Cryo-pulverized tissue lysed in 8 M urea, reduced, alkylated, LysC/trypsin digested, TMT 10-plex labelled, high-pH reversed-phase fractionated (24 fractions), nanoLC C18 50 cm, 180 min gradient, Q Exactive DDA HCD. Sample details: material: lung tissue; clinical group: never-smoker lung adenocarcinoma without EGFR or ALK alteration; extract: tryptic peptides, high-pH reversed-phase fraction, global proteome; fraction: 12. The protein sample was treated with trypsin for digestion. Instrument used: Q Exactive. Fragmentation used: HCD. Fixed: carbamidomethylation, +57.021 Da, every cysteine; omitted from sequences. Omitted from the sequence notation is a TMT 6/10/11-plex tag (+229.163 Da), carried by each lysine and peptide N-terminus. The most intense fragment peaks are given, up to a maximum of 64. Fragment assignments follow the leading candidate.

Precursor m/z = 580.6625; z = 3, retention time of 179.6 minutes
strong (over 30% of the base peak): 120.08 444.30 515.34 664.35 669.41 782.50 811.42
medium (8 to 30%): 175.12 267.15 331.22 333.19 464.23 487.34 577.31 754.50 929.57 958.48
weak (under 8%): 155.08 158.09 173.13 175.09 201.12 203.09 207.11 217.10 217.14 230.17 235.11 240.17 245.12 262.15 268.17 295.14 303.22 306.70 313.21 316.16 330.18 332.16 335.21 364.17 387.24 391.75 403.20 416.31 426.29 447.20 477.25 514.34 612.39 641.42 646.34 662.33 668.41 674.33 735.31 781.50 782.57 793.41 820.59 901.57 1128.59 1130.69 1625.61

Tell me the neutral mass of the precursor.
1738.966 Da, found by subtracting 1.00728 from the m/z and multiplying the difference by 3.

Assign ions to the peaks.
- y1 +R, 175.12
- y2 +S, 262.15
- y3 +A, 333.19
- y4 +M, 464.23
- y5 +L, 577.31
- y6 +S, 664.35
- y7 +F, 811.42
- y8 +F, 958.48
- y10 +GL, 1128.59
- b1 +T, 331.22
- b2 +L, 444.30
- b3 +A, 515.34
- b4 +P, 612.39
- b5 +G, 669.41
- b6 +L, 782.50
- b7 +F, 929.57
- y1-17, 158.09
- y2-17, 245.12
- y3-17, 316.16
- y4-17, 447.20
- y6-18, 646.34
- y7-18, 793.41
- b2-18, 426.29
- a1, 303.22
- a2, 416.31
- a3, 487.34
- a5, 641.42
- a6, 754.50
- a7, 901.57
- int(PG), 155.08
- int(SL-28), 173.13
- int(MA-28), 175.09
- int(SL), 201.12
- int(MA), 203.09
- int(FS-28), 207.11
- int(FS-18), 217.10
- int(FS), 235.11
- int(FF-28), 267.15
- int(PGL), 268.17
- int(FF), 295.14
- int(SLM), 332.16
- int(SLMA), 403.20
- F immonium, 120.08
- tag ion, 230.17

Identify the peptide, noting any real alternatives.
1) TLAPGLFFSLMASR - 99%

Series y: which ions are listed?
y1, y2, y3, y4, y5, y6, y7, y8 and y10.

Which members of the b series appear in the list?
b1, b2, b3, b4, b5, b6 and b7.